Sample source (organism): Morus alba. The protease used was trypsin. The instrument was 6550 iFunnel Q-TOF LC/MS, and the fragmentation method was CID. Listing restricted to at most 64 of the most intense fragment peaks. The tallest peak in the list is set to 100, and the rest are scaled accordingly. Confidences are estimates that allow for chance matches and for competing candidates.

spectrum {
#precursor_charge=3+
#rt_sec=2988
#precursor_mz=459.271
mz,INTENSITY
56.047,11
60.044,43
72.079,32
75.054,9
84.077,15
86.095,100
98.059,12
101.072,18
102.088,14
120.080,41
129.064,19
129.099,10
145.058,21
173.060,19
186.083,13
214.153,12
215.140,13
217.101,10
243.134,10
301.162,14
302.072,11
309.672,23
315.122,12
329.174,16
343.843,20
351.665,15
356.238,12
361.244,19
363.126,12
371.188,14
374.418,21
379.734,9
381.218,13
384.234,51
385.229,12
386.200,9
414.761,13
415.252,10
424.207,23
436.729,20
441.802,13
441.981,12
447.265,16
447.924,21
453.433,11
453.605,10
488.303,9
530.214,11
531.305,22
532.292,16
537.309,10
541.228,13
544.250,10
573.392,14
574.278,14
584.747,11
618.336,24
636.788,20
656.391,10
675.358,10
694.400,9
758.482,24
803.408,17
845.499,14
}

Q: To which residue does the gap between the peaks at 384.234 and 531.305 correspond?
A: The distance between the peaks is 147.071, which fits the residue mass of phenylalanine (F), 147.068.

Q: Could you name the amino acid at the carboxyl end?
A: Lysine, i.e. K.

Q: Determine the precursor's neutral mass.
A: 1374.791 Da, calculated as (m/z − 1.00728) × 3.

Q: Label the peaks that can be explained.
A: 361.244 (y3 +TLK); 573.392 (y5 +IV); 758.482 (y7 +GQ); 845.499 (y8 +S); 384.234 (b3 +RQV); 531.305 (b4 +F); 618.336 (b5 +S); 309.672 (b5 2+); 675.358 (b6 +G); 803.408 (b7 +Q); 301.162 (b5-NH3 2+); 329.174 (b6-H2O 2+); 356.238 (a3); 453.605 (parent-NH3 3+); 60.044 (immonium S); 72.079 (immonium V); 86.095 (immonium L/I); 101.072 (immonium Q); 120.080 (immonium F)

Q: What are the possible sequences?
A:
#1 RQVFSGQIVTLK: fairly confident, 90%

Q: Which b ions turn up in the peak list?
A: b3, b4, b5, b6 and b7.

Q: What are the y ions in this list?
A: y3, y5, y7 and y8.

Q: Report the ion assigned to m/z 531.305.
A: That peak, m/z 531.305, is b4: the first 4 residues (RQVF), charge 1+.